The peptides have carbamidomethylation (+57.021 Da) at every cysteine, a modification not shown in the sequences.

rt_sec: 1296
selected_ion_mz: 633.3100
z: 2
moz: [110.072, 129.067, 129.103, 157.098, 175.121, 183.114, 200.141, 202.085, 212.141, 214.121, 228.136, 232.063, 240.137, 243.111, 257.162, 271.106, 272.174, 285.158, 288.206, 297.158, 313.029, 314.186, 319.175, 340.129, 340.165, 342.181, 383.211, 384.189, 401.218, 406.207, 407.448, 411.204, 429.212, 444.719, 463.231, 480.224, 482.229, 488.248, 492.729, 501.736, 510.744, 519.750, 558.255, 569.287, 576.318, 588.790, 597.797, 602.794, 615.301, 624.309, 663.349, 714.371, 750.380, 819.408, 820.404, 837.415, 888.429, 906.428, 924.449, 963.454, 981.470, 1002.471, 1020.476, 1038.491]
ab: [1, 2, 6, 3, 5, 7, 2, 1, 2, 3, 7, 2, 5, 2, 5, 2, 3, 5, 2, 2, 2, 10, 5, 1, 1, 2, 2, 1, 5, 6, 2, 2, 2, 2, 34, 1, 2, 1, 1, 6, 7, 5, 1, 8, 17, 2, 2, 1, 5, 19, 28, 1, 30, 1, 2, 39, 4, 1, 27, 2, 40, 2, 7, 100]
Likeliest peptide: AGVGGSSSSLGSGSR
Estimated confidence: 99%
Could also be: none close
PTMs: none; Formula: C48H84N18O22; Bond coverage: 13 of 14; Organism: Homo sapiens; Order taken from the database: G13-S14
Matched peaks: 129.067 is b2, 129.103 is internal GV-CO, 157.098 is internal GV, 175.121 is y1, 200.141 is a3, 202.085 is internal GGS, 214.121 is internal GVG, 228.136 is b3, 257.162 is a4, 285.158 is b4, 314.186 is a5, 319.175 is y3, 342.181 is b5, 401.218 is a6, 406.207 is y4, 411.204 is b6-H2O, 429.212 is b6, 463.231 is y5, 482.229 is y11-H2O^2, 510.744 is y12-H2O^2, 519.750 is y12^2, 569.287 is y13^2, 576.318 is y6, 588.790 is y14-H2O^2, 597.797 is y14^2, 624.309 is precursor-H2O^2, 663.349 is y7, 750.380 is y8, 819.408 is y9-H2O, 837.415 is y9, 906.428 is y10-H2O, 924.449 is y10, 963.454 is y11-H2O, 981.470 is y11, 1020.476 is y12-H2O, 1038.491 is y12

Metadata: Biological source: Homo sapiens. Ions fragmented via HCD.